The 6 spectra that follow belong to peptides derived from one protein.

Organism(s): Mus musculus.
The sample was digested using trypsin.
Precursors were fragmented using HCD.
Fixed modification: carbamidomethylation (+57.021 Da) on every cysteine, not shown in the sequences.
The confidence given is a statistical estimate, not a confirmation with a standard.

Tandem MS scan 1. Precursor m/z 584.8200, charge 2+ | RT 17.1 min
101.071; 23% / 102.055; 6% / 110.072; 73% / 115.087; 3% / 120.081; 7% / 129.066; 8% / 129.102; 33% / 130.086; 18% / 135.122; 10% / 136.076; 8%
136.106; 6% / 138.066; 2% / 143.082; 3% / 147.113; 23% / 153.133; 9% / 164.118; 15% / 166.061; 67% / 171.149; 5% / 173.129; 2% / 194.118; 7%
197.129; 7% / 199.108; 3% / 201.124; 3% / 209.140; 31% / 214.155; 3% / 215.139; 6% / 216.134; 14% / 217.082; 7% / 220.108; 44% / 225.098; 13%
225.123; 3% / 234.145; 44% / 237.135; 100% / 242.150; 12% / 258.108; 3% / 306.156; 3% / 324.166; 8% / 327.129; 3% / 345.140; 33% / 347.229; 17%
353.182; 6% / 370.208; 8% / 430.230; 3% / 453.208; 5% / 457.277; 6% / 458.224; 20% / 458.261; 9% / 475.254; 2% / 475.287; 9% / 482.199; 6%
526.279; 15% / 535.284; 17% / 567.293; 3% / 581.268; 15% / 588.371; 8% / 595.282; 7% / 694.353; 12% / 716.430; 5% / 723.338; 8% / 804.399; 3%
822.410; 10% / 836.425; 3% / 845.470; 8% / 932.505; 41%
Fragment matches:
147.113	y1
234.145	y2
347.229	y3
475.287	y4
588.371	y5
716.430	y6
845.470	y7
932.505	y8
535.284	y9 2+
237.135	b2
324.166	b3
453.208	b4
581.268	b5
694.353	b6
822.410	b7
129.102	y1-H2O
130.086	y1-NH3
216.134	y2-H2O
457.277	y4-H2O
458.261	y4-NH3
526.279	y9-H2O 2+
306.156	b3-H2O
804.399	b7-H2O
209.140	a2
173.129	int. IS-CO
201.124	int. IS
214.155	int. QI-CO
217.082	int. SE
225.098	int. HS
242.150	int. QI
258.108	int. EQ
327.129	int. SEQ-H2O
345.140	int. SEQ
370.208	int. QIQ
458.224	int. SEQI
482.199	int. HSEQ
101.071	Q immonium
102.055	E immonium
110.072	H immonium
Candidates, best first:
1. VHSEQIQISK (very high, 99%)

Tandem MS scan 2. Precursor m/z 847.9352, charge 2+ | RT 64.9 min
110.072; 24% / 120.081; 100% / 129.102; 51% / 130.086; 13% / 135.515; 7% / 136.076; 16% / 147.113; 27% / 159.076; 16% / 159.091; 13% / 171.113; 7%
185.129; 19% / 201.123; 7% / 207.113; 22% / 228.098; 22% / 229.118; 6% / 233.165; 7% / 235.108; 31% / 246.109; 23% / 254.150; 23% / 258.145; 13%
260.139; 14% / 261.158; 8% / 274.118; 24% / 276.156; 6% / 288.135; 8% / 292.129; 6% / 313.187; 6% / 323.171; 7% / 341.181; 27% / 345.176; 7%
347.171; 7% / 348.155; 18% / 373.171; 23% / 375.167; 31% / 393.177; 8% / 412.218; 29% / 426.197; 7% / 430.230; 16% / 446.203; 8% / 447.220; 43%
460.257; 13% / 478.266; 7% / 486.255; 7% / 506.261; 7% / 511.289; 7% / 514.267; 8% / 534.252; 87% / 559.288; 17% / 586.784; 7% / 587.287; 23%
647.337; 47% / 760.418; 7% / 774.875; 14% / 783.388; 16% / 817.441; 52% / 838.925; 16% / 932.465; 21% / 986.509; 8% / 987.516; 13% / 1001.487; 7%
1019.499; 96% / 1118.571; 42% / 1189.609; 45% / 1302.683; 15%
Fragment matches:
147.113	y1
276.156	y2
447.220	y4
534.252	y5
647.337	y6
760.418	y7
817.441	y8
932.465	y9
1019.499	y10
1118.571	y11
1189.609	y12
1302.683	y13
235.108	b2
292.129	b3
393.177	b4
506.261	b5
129.102	y1-H2O
130.086	y1-NH3
258.145	y2-H2O
373.171	y3-NH3
1001.487	y10-H2O
274.118	b3-H2O
375.167	b4-H2O
559.288	b6-H2O
207.113	a2
478.266	a5
838.925	p-H2O 2+
159.076	int. GT
171.113	int. AV
185.129	int. LA
201.123	int. LS
228.098	int. SGT-H2O
246.109	int. SGT
120.081	F immonium
Candidates, best first:
1. FSGTLAVSDGLLSGNEK (very high, 99%)

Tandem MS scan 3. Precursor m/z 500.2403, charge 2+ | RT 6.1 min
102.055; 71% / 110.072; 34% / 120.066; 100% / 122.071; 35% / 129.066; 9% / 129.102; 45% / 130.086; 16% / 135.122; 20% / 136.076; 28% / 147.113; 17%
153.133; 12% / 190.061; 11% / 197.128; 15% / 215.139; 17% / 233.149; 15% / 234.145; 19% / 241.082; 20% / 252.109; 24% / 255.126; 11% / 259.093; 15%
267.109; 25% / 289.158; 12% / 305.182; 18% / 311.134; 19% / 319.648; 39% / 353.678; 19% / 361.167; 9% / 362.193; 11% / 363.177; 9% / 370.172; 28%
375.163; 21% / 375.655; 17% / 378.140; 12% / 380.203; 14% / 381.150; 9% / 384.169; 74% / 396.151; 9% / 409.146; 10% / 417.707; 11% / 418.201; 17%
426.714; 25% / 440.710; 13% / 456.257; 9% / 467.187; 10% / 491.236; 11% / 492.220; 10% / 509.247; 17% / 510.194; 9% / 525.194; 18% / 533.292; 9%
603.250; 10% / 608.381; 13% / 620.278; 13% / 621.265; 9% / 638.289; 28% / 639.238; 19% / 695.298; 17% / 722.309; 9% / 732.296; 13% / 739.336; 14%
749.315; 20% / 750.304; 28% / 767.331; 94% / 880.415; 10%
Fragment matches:
120.066	y1
233.149	y2
362.193	y3
491.236	y4
620.278	y5
380.203	b3
509.247	b4
255.126	b4 2+
638.289	b5
319.648	b5 2+
767.331	b6
384.169	b6 2+
880.415	b7
440.710	b7 2+
102.055	y1-H2O
215.139	y2-H2O
363.177	b3-NH3
492.220	b4-NH3
621.265	b5-NH3
311.134	b5-NH3 2+
749.315	b6-H2O
750.304	b6-NH3
375.163	b6-H2O 2+
375.655	b6-NH3 2+
739.336	a6
241.082	int. EE-H2O
252.109	int. NH
259.093	int. EE
267.109	int. HE
378.140	int. HEE-H2O
381.150	int. NHE
396.151	int. HEE
510.194	int. NHEE
525.194	int. HEEE
110.072	H immonium
Candidates, best first:
1. KNHEEEIT (very high, 98%)

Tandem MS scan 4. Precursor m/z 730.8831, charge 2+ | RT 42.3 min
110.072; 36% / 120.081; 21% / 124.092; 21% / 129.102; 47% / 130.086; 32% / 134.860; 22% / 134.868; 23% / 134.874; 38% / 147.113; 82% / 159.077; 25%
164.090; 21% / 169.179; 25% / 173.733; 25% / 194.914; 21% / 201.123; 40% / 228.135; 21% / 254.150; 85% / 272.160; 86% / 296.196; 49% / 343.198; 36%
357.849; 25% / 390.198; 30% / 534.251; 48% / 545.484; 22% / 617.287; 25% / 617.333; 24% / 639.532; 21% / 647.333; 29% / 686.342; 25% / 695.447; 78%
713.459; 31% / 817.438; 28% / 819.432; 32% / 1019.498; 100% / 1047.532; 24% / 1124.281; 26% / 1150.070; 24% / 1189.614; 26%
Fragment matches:
147.113	y1
390.198	y3
534.251	y5
647.333	y6
817.438	y8
1019.498	y10
1189.614	y12
159.077	b2
272.160	b3
343.198	b4
129.102	y1-H2O
130.086	y1-NH3
254.150	b3-H2O
201.123	int. LS
Candidates, best first:
1. GTLAVSDGLLSGNEK (very high, 99%)

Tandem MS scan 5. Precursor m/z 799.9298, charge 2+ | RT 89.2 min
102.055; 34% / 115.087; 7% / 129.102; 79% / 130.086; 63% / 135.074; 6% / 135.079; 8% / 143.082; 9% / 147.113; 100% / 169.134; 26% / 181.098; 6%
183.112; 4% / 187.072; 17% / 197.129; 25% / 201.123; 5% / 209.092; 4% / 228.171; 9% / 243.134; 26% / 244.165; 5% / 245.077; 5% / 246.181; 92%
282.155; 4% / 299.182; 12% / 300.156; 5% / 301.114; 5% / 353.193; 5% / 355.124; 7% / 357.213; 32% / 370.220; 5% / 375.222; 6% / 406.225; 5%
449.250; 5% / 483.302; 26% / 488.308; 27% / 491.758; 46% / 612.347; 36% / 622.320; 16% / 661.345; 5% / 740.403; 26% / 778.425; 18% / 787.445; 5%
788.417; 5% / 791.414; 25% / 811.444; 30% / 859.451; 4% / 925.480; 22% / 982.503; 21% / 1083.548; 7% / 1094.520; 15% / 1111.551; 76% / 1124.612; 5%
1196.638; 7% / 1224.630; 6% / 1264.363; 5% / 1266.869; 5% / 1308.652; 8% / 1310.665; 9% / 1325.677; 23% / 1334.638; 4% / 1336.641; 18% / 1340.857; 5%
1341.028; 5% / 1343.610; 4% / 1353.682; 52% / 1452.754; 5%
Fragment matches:
147.113	y1
246.181	y2
375.222	y3
488.308	y4
788.417	y7
859.451	y8
143.082	b1
299.182	b2
370.220	b3
483.302	b4
612.347	b5
740.403	b6
811.444	b7
406.225	b7 2+
925.480	b8
982.503	b9
491.758	b9 2+
1111.551	b10
1224.630	b11
1353.682	b12
1452.754	b13
129.102	y1-H2O
130.086	y1-NH3
228.171	y2-H2O
357.213	y3-H2O
282.155	b2-NH3
353.193	b3-NH3
1094.520	b10-NH3
1336.641	b12-NH3
115.087	a1
1083.548	a10
1196.638	a11
1325.677	a12
791.414	p-NH3 2+
187.072	int. GE
243.134	int. LE
300.156	int. GEL
301.114	int. NGE
102.055	E immonium
Candidates, best first:
1. [Carbamyl]-VRALEQANGELEVK (high, 85%)

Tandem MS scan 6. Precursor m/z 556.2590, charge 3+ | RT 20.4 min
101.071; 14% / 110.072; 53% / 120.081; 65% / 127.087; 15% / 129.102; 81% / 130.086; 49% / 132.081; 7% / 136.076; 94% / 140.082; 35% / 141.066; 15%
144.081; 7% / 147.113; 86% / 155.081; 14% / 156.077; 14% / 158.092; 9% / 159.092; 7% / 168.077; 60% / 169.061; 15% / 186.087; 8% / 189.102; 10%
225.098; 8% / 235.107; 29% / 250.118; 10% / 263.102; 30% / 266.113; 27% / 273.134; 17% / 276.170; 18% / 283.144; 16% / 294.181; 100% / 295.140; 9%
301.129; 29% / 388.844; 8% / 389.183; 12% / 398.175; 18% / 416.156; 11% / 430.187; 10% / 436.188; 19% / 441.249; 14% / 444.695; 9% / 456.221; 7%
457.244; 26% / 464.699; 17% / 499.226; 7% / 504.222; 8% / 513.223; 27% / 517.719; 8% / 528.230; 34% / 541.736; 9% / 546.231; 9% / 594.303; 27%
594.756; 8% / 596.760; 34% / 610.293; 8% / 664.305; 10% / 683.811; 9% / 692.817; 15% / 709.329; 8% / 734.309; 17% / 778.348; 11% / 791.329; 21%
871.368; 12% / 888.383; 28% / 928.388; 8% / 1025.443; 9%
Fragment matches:
147.113	y1
294.181	y2
457.244	y3
594.303	y4
709.329	y5
664.305	y10 2+
692.817	y11 2+
186.087	b2
129.102	y1-H2O
130.086	y1-NH3
276.170	y2-H2O
683.811	y11-H2O 2+
168.077	b2-H2O
169.061	b2-NH3
266.113	b3-NH3
778.348	b8-NH3
389.183	b8-H2O 2+
528.230	b10-H2O 2+
596.760	b11-H2O 2+
101.071	a1
158.092	a2
127.087	int. GP-CO
155.081	int. GP
273.134	int. HY-CO
301.129	int. HY
416.156	int. YN[Deamidated]H
456.221	int. PSRD
610.293	int. PGPSRD
734.309	int. PSRDYN[Deamidated]
110.072	H immonium
120.081	F immonium
136.076	Y immonium
Candidates, best first:
1. QGPGPSRDYN[Deamidated]HYFK (very high, 98%)

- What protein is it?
  Keratin, type I cytoskeletal 19 (Krt19, P19001).

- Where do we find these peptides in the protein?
  FSGTLAVSDGLLSGNEK (68-84), GTLAVSDGLLSGNEK (70-84), VRALEQANGELEVK (101-114), QGPGPSRDYNHYFK (122-135), KNHEEEIT (219-226), VHSEQIQISK (287-296).

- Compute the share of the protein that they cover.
  Covered: 63 of 403 residues = 16%.